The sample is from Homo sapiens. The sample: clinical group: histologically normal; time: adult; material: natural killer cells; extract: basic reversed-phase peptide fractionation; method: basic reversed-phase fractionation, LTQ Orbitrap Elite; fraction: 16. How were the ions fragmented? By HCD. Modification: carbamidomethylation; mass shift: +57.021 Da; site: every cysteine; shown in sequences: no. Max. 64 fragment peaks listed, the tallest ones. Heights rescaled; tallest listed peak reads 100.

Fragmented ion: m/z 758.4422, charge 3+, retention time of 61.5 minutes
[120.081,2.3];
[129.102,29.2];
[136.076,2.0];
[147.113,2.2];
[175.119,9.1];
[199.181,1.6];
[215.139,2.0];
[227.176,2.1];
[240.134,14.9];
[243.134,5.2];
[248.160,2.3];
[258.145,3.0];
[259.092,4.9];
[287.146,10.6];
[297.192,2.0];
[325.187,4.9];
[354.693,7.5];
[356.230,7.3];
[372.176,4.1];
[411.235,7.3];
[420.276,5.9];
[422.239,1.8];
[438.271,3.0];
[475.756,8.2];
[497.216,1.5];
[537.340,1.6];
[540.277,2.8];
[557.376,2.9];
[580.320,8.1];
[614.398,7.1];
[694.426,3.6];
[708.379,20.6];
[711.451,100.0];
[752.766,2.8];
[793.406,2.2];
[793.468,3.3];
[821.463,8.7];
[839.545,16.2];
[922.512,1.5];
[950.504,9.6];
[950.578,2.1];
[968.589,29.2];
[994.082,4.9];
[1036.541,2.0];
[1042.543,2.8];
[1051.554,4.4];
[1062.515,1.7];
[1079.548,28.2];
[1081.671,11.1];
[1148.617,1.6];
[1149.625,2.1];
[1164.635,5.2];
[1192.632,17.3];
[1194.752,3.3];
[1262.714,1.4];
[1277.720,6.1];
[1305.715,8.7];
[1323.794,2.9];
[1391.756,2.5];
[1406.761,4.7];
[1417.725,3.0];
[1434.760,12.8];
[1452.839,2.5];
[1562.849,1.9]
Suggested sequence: (carb)-SRPPVQIEELIEKPGGIIVR
ID confidence: 99%
Close rivals: none in contention
Mods: carbamylation on the N-terminus; Formula: C101H173N29O30; Calculated monoisotopic mass: 2272.2903 Da; Mass error: +6.4 ppm; Matched intensity: 89%; Protein match: Cytokine receptor-like factor 3 (CRLF3, Q8IUI8); Precursor neutral mass: 2272.305 Da
Marked peaks:
[120.081,2.3] = ?;
[129.102,29.2] = ?;
[136.076,2.0] = ?;
[147.113,2.2] = ?;
[175.119,9.1] = y1;
[199.181,1.6] = internal LI-28;
[215.139,2.0] = internal IE-28;
[227.176,2.1] = internal LI;
[240.134,14.9] = internal EK-18;
[243.134,5.2] = internal IE;
[248.160,2.3] = ?;
[258.145,3.0] = internal EK;
[259.092,4.9] = internal EE;
[287.146,10.6] = b2;
[297.192,2.0] = ?;
[325.187,4.9] = internal PVQ;
[354.693,7.5] = b6^2;
[356.230,7.3] = y7^2;
[372.176,4.1] = internal IEE;
[411.235,7.3] = b7^2;
[420.276,5.9] = y8^2;
[422.239,1.8] = internal PPVQ;
[438.271,3.0] = internal PVQI;
[475.756,8.2] = b8^2;
[497.216,1.5] = ?;
[537.340,1.6] = internal PGGIIV;
[540.277,2.8] = b9^2;
[557.376,2.9] = y5;
[580.320,8.1] = b5;
[614.398,7.1] = y6;
[694.426,3.6] = y7-17;
[708.379,20.6] = b6;
[711.451,100.0] = y7;
[752.766,2.8] = parent-17^3;
[793.406,2.2] = ?;
[793.468,3.3] = a7;
[821.463,8.7] = b7;
[839.545,16.2] = y8;
[922.512,1.5] = a8;
[950.504,9.6] = b8;
[950.578,2.1] = y9-18;
[968.589,29.2] = y9;
[994.082,4.9] = y18^2;
[1036.541,2.0] = ?;
[1042.543,2.8] = ?;
[1051.554,4.4] = a9;
[1062.515,1.7] = b9-17;
[1079.548,28.2] = b9;
[1081.671,11.1] = y10;
[1148.617,1.6] = ?;
[1149.625,2.1] = ?;
[1164.635,5.2] = a10;
[1192.632,17.3] = b10;
[1194.752,3.3] = y11;
[1262.714,1.4] = ?;
[1277.720,6.1] = a11;
[1305.715,8.7] = b11;
[1323.794,2.9] = y12;
[1391.756,2.5] = ?;
[1406.761,4.7] = a12;
[1417.725,3.0] = b12-17;
[1434.760,12.8] = b12;
[1452.839,2.5] = y13;
[1562.849,1.9] = b13